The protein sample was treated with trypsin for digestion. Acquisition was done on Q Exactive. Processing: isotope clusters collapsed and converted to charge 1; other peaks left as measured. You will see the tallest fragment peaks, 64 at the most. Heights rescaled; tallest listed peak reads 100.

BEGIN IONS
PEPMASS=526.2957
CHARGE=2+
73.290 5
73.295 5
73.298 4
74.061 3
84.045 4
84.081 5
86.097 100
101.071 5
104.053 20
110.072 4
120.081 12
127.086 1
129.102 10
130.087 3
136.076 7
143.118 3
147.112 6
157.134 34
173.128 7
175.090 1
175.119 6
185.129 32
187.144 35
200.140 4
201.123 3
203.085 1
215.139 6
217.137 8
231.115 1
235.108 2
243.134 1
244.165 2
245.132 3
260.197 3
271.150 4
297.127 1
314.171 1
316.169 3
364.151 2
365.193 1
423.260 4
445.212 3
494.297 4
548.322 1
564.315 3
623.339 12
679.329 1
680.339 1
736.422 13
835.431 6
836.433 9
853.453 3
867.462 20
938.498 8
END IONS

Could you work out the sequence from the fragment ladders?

With a charge of 2+, the precursor at m/z 526.2957 amounts to 1050.577 Da as a neutral molecule.

The y series is read from the C-terminus and starts from water plus a proton (19.018):
y1 147.112: +128.094 = K
y2 260.197: +113.085 = L/I
y3 423.260: +163.063 = Y
y4 494.297: +71.037 = A
y5 623.339: +129.042 = E
y6 736.422: +113.083 = L/I
y7 867.462: +131.040 = M
y8 938.498: +71.036 = A
Step from the final y ion to the whole peptide (MH+): 113.09 = L/I

Start at 1.007 (a proton) and follow the b series from the N-terminus:
b2 185.129: +184.122 = possibly A + L/I (order not shown)
b3 316.169: +131.040 = M

The peptide assignment is IAMIEAYLK, for which the calculated mass is 1050.578 Da. The steps do not tell L from I, so the letters chosen there are not shown by the ladders.

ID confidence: 0.99
Annotated peaks:
mz,ion
147.112,y1
260.197,y2
423.260,y3
494.297,y4
623.339,y5
736.422,y6
867.462,y7
938.498,y8
185.129,b2
316.169,b3
129.102,y1-H2O
130.087,y1-NH3
157.134,a2
175.090,internal AM-CO
203.085,internal AM
215.139,internal IE-CO
217.137,internal MI-CO
235.108,internal AY
243.134,internal IE
245.132,internal MI
314.171,internal IEA
364.151,internal EAY
445.212,internal AMIE
84.045,immonium E-H2O
84.081,immonium K-NH3
86.097,immonium L/I
104.053,immonium M
136.076,immonium Y